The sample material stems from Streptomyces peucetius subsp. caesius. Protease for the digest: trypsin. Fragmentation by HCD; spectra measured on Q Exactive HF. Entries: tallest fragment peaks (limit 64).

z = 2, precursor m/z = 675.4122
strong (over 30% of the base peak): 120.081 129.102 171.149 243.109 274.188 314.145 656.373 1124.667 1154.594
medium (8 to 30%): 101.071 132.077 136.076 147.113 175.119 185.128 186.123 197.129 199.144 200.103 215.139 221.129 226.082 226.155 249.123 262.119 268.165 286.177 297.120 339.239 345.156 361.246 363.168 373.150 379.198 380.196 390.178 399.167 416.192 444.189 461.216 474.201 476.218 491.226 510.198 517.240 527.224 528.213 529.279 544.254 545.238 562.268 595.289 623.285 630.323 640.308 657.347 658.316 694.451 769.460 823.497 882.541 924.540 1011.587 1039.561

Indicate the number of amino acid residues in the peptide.
It contains 12 residues.

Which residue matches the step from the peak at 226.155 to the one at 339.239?
For a gap of 113.084, the match is leucine or isoleucine (L/I), with residue mass 113.084.

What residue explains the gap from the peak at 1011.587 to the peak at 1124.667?
Gap of 113.080 observed, consistent with residue mass 113.084 for leucine or isoleucine (L/I).

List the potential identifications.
{"PKLELLPAVDVR": "99%"}

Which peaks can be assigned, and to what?
y1 175.119; b2 226.155; int. PAV 268.165; y2 274.188; b3 339.239; y6 656.373; b6 694.451; y7 769.460; y8 882.541; y9 1011.587; y10 1124.667

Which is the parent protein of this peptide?
Phosphoribosyl isomerase A (priA, A0ABY6I3N4), residues 2 to 13.

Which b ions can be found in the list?
b2, b3 and b6.